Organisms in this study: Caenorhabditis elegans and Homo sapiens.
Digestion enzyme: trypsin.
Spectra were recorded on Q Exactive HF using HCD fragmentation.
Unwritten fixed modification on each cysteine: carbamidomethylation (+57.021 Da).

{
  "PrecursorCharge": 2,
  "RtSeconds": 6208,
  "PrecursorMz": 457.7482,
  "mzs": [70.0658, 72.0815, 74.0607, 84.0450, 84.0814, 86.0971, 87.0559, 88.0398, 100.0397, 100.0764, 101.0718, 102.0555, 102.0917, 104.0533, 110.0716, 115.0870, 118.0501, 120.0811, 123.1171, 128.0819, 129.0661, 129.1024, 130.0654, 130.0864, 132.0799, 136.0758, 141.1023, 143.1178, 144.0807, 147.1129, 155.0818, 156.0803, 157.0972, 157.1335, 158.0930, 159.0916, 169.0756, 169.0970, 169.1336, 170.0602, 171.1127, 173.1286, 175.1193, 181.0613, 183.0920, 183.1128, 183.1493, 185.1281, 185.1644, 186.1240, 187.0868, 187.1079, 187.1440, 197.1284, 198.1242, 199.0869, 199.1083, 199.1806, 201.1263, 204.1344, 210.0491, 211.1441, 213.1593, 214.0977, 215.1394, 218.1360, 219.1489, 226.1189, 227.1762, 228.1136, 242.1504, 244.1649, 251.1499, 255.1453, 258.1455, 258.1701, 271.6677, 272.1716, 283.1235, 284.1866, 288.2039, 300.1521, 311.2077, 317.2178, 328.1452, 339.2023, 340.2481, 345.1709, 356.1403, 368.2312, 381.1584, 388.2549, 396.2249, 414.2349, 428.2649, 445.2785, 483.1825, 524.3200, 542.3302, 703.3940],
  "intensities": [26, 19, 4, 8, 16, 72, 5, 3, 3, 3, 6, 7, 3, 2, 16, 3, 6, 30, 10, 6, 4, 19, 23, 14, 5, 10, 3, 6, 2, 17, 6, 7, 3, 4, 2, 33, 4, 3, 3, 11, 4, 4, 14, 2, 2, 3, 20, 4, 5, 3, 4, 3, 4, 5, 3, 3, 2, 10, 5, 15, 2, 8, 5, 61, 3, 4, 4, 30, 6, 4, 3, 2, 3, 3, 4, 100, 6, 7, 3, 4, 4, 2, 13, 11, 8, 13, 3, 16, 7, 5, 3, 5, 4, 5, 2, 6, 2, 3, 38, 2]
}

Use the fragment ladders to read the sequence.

The precursor is at m/z 457.7482, its charge is 2+, and its neutral mass is 913.482 Da.

y-ion series, C-terminus onward, starting at 19.018 (water plus a proton):
y1 147.1129: +128.0951 = K
y2 204.1344: +57.0215 = G
y3 317.2178: +113.0834 = L/I
y4 388.2549: +71.0371 = A
y5 445.2785: +57.0236 = G
y6 542.3302: +97.0517 = P
Step from the final y ion to the whole peptide (MH+): 372.16 = a gap consistent with W + W

So far the sequence reads [gap 372.16]PGALGK, with masses in place of the unread parts. L is written for L/I.

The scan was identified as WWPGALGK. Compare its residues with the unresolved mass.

372.16 Da is WW, whose residues add up to 372.159.
Calculated mass 913.481 Da; observed 913.482 Da.

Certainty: 0.99
Peaks accounted for: 147.1129 = y1 +K, 204.1344 = y2 +G, 317.2178 = y3 +L, 388.2549 = y4 +A, 445.2785 = y5 +G, 542.3302 = y6 +P, 271.6677 = y6^2, 129.1024 = y1-H2O, 130.0864 = y1-NH3, 186.1240 = y2-H2O, 187.1079 = y2-NH3, 345.1709 = a2, 226.1189 = internal PGA, 242.1504 = internal GAL, 339.2023 = internal PGAL, 396.2249 = internal PGALG, 70.0658 = immonium P, 84.0814 = immonium K-NH3, 86.0971 = immonium L/I, 159.0916 = immonium W